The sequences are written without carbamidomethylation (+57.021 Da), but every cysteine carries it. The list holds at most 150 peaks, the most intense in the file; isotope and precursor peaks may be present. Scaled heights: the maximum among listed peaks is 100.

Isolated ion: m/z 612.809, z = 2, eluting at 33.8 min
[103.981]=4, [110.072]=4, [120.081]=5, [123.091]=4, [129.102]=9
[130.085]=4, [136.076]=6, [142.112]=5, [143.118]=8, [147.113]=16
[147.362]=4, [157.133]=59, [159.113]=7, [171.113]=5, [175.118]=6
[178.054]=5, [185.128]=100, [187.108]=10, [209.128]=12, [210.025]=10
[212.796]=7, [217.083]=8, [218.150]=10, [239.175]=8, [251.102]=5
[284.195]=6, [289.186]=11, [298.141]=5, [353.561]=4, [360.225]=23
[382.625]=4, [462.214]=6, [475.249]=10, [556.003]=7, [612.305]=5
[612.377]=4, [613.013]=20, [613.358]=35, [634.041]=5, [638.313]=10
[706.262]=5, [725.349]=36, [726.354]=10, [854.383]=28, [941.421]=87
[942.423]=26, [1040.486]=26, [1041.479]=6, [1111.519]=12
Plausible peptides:
- LAVSESYDAAAK - very high, 99%
Modified residues: none
Elemental formula: C53H85N13O20
Share of listed intensity explained: 76%
Bond coverage: 11 of 11
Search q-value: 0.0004
Residues the ladder does not order: none
Peak labels: 129.10 -> y1-H2O | 130.09 -> y1-NH3 | 136.08 -> immonium Y | 143.12 -> int(AV-CO) | 147.11 -> y1 | 157.13 -> a2 | 159.11 -> int(VS-CO) | 171.11 -> int(AV) | 185.13 -> b2 | 187.11 -> int(VS) | 217.08 -> int(SE) | 218.15 -> y2 | 251.10 -> int(SY) | 284.20 -> b3 | 289.19 -> y3 | 360.23 -> y4 | 462.21 -> y9-H2O++ | 475.25 -> y5 | 638.31 -> y6 | 725.35 -> y7 | 726.35 -> y7 isotope | 854.38 -> y8 | 941.42 -> y9 | 942.42 -> y9 isotope | 1040.49 -> y10 | 1111.52 -> y11

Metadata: Protein digestion was performed with trypsin.